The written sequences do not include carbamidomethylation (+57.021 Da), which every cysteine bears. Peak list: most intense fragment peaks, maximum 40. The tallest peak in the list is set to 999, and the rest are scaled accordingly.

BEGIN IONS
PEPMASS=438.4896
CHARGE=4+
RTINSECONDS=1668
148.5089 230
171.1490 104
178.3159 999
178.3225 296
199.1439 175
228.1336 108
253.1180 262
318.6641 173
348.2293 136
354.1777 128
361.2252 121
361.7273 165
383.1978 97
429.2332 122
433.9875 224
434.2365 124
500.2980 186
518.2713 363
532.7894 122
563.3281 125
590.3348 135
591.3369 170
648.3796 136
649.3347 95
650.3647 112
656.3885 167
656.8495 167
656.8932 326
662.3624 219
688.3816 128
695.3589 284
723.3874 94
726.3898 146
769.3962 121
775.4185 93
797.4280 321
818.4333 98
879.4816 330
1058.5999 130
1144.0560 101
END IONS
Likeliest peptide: VVFHSTSVIAQHQAAR
Est. probability: 0.99
Theoretical neutral mass: 1749.9275 Da; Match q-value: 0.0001; Precursor neutral mass: 1749.929 Da; Stretches of unproven order: S5-T6, S7-I9, Q11-H12
Assignments:
518.2713	y14 3+
429.2332	z4
383.1978	z7 2+ +AQH
532.7894	z10 2+ +SVI
695.3589	z13 2+ +HST
818.4333	z15 2+ +VF
199.1439	b2 +VV
500.2980	c4
688.3816	c6 +ST
1058.5999	c10
662.3624	c12 2+ +QH
726.3898	c13 2+ +Q
797.4280	c15 2+ +AA
879.4816	z8+H
171.1490	a2
433.9875	prec-H2O 4+
434.2365	prec-NH3 4+

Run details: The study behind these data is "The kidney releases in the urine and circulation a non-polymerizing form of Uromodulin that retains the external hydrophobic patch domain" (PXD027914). Digested with trypsin. Method used for fragmentation: EThcD.